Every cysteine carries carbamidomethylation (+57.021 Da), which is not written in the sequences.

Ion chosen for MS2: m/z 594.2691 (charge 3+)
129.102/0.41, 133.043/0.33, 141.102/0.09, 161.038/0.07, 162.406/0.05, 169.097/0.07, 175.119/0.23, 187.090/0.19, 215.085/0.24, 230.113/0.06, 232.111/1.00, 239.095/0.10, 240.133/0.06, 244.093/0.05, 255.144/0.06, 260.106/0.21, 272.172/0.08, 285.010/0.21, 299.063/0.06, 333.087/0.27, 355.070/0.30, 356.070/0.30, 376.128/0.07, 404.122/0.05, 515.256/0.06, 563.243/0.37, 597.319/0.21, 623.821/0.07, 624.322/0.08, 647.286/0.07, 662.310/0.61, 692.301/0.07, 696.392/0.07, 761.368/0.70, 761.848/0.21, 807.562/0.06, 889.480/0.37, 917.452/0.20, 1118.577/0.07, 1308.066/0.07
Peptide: CVCDGATQKVVCMPR, probability 99%
Molecular formula: C70H121N23O23S4; Theoretical neutral mass: 1779.7889 Da; Cleavages seen: 8 of 14; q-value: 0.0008; Protein match: LOW QUALITY PROTEIN: IgGFc-binding protein (LOC106595311, A0ABM3ECM6); Location: 5465-5479; Organism: Salmo salar; Residues whose order the peaks leave open: C1-V2, C3-D4, G5-A6, T7-Q8, K9-V10, C12-M13
Fragment matches: 175.119 y1, 272.172 y2, 563.243 y4, 662.310 y5, 889.480 y7, 1118.577 y9, 623.821 y11(2+), 260.106 b2, 255.144 y2-17, 133.043 a1, 232.111 a2, 230.113 int(TQ), 244.093 int(DGA), 333.087 int(CDG), 404.122 int(CDGA), 624.322 y11(2+) M+1

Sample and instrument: The sample was obtained from Salmo salar. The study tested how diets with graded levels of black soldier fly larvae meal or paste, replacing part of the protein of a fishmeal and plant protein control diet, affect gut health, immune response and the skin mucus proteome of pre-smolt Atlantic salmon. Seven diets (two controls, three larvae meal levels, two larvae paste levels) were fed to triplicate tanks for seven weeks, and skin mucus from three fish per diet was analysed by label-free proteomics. Experimental condition: material: skin mucus; time: 7 weeks of feeding. Proteolytic enzyme: trypsin. These are HCD spectra acquired on Q Exactive.